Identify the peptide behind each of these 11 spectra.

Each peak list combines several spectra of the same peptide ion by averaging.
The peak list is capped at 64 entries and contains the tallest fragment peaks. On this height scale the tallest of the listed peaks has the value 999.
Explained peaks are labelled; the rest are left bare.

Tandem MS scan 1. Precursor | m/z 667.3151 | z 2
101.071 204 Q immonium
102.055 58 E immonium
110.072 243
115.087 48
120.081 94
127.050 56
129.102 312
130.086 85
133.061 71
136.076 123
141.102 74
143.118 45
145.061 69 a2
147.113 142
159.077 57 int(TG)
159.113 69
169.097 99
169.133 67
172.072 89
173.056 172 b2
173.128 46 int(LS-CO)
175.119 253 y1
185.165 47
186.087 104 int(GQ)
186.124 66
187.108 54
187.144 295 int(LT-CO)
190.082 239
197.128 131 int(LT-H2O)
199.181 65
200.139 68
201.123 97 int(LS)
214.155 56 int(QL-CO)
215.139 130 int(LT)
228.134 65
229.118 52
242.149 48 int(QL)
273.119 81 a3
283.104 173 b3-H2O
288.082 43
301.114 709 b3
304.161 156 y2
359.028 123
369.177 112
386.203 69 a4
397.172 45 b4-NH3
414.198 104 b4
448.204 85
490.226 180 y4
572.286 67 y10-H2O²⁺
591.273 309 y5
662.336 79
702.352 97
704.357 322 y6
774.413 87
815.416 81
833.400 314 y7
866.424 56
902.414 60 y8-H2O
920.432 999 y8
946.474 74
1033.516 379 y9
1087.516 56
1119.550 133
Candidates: {"N[Deamidated]GQLSELTGEER": "very high, 99%"}
Modifications: deamidation on N1; Theoretical neutral mass: 1332.6157 Da

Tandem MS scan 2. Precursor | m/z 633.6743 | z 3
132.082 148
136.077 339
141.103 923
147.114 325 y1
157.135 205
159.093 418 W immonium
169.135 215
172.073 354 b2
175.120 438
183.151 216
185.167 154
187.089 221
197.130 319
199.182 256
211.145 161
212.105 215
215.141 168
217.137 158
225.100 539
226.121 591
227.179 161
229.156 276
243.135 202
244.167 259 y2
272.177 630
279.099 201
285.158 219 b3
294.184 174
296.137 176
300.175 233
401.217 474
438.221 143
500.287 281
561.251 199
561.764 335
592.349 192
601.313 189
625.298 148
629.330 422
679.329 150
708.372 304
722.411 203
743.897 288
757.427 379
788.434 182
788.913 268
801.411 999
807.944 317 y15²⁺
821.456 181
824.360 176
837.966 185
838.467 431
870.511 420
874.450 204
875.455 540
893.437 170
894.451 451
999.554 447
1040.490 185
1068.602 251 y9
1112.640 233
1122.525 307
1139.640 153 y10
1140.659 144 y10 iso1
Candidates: {"NGLSSSTLANALSRPWPK": "high, 90%"}
Modifications: none; Theoretical neutral mass: 1898.0010 Da

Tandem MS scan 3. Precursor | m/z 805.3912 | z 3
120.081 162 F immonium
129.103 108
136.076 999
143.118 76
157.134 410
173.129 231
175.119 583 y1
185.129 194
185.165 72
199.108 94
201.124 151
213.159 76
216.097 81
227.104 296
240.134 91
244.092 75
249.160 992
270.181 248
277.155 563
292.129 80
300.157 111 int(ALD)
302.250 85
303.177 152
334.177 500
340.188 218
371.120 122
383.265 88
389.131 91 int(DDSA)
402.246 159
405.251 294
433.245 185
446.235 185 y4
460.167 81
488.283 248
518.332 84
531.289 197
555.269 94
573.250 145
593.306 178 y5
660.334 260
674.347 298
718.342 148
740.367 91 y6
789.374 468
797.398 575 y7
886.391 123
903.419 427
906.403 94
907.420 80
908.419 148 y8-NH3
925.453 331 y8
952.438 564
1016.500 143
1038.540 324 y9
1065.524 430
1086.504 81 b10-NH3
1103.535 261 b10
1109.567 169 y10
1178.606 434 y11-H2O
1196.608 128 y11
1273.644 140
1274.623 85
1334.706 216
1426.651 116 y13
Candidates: {"MRGLTNMALDDSALQGFFGVDR": "very high, 99%"}
Modifications: none; Theoretical neutral mass: 2413.1518 Da

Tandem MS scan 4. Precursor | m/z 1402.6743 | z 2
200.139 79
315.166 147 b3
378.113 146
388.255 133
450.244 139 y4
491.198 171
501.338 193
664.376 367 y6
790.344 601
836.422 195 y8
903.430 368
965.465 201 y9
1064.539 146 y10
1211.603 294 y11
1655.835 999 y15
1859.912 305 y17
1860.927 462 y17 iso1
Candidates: {"NSLADDESLGFPSFLFVEGDTIGFAR": "high, 90%"}
Modifications: none; Theoretical neutral mass: 2803.3341 Da

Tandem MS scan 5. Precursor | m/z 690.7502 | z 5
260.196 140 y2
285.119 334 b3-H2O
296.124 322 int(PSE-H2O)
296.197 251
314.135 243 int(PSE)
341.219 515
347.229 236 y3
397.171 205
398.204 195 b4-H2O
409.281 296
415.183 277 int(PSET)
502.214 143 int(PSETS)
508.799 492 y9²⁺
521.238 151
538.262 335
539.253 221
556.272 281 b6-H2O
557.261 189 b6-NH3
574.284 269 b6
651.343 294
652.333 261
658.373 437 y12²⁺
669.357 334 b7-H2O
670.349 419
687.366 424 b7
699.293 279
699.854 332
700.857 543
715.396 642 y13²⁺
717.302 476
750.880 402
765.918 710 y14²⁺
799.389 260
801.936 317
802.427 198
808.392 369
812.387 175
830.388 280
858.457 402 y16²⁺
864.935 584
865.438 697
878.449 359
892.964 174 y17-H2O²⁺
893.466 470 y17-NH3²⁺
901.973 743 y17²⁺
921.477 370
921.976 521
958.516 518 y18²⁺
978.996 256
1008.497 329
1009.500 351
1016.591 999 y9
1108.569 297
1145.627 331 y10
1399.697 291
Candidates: {"NSTLSALMPSETSSQISNATNGIEPPRGYVSIK": "high, 90%"}
Modifications: none; Theoretical neutral mass: 3448.7144 Da

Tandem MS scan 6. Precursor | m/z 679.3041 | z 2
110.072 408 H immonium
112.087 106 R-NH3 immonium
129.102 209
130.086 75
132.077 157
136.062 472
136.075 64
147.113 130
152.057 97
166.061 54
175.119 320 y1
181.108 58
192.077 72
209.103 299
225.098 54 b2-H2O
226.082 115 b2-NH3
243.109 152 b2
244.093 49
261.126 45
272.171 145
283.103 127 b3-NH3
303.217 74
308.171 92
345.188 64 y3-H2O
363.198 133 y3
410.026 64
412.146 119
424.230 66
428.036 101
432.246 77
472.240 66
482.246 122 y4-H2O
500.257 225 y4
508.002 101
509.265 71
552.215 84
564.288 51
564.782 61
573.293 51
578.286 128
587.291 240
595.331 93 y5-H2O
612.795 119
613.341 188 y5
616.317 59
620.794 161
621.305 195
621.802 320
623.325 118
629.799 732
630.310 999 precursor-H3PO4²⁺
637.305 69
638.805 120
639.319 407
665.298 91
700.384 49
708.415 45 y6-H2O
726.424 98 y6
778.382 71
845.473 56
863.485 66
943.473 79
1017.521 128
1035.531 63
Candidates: {"NQGDH[Phospho]LLHSTR": "very high, 99%"}
Modifications: phosphorylation on H5; Theoretical neutral mass: 1356.5936 Da

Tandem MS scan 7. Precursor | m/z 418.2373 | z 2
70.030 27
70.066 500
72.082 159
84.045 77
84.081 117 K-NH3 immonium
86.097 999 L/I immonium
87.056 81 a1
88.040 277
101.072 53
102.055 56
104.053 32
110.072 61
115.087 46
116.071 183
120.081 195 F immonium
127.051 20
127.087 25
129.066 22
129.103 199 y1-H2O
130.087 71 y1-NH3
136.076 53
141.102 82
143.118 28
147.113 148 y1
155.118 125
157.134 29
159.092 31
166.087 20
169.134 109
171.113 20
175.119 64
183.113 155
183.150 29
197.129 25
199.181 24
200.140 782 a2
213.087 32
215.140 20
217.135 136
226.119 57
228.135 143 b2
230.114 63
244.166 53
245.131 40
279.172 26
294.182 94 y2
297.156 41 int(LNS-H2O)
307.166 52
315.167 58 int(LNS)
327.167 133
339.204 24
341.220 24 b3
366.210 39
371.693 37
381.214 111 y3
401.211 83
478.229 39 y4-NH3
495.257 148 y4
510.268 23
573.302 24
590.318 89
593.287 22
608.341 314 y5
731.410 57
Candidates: {"NILNSFK": "very high, 99%"}
Modifications: none; Theoretical neutral mass: 834.4600 Da

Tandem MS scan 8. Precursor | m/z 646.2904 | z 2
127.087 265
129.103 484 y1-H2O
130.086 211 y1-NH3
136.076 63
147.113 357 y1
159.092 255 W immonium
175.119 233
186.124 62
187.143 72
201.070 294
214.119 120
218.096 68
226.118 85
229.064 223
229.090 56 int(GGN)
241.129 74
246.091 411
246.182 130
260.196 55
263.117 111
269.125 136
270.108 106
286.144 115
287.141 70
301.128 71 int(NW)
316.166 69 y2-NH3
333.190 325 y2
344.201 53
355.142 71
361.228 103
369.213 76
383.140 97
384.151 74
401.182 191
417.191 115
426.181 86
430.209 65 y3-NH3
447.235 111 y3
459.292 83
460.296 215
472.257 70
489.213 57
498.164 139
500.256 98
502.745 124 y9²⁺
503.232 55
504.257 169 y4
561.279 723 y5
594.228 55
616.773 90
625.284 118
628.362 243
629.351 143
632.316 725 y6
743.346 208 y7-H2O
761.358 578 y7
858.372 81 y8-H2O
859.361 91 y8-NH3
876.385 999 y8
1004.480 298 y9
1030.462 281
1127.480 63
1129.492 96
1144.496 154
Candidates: {"[Acetyl]-MNKDEAGGNWK": "high, 95%"}
Modifications: acetylation on the N-terminus; Theoretical neutral mass: 1290.5663 Da

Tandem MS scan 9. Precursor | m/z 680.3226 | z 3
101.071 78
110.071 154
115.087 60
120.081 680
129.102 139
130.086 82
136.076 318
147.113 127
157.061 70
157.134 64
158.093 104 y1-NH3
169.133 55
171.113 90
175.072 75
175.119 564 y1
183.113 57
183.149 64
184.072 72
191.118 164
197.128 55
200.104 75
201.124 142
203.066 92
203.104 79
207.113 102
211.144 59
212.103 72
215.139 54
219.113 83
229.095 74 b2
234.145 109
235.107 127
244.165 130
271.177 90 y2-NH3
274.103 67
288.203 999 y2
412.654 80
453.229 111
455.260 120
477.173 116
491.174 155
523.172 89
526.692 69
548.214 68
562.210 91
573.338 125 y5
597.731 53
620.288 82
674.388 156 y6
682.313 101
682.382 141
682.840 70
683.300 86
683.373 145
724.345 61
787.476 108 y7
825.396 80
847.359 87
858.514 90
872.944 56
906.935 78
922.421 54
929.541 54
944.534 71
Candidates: {"NNM[Oxidation]GNSM[Oxidation]LEAASLTGLDLR": "high, 90%"}
Modifications: oxidation on M3 and oxidation on M7; Theoretical neutral mass: 2037.9459 Da

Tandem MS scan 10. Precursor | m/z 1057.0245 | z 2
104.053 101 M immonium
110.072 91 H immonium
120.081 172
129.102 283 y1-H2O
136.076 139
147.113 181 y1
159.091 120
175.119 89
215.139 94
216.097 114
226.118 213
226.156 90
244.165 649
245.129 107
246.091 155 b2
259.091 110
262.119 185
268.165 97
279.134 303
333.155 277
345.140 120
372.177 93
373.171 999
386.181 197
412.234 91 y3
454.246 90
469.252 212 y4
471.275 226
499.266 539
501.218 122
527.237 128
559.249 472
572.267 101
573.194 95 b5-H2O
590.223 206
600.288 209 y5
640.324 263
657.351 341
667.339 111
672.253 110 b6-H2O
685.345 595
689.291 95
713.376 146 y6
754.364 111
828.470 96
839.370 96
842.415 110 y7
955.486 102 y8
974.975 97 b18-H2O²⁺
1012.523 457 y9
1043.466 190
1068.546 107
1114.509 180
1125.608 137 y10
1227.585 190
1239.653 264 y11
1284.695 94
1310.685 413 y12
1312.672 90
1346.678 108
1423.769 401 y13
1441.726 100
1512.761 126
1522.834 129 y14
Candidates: {"MNTN[Deamidated]EVLANIGLELMGHQK": "high, 90%", "MN[Deamidated]TNEVLANIGLELMGHQK": "very low, 10%"}
Positional isomers that this scan does not fully resolve.
Modifications: deamidation on N4; Theoretical neutral mass: 2112.0344 Da

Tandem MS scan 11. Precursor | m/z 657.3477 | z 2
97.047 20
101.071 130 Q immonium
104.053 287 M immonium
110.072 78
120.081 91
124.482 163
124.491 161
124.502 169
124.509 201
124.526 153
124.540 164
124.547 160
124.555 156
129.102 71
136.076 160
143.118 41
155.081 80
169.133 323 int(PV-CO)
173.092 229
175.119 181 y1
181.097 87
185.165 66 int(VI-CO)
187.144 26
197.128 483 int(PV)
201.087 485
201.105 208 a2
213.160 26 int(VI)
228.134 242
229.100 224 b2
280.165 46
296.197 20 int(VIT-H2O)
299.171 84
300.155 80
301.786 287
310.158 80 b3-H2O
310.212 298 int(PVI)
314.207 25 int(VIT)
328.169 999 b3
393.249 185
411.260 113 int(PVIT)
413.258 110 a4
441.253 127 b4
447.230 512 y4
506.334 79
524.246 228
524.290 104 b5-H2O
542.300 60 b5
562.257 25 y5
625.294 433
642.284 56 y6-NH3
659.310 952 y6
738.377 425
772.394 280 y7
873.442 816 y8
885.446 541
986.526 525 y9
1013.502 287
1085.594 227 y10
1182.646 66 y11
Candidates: {"MPVITLPDGSQR": "very high, 99%"}
Modifications: none; Theoretical neutral mass: 1312.6809 Da

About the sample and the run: The biological material was derived from Escherichia coli. Fragmentation mode: HCD.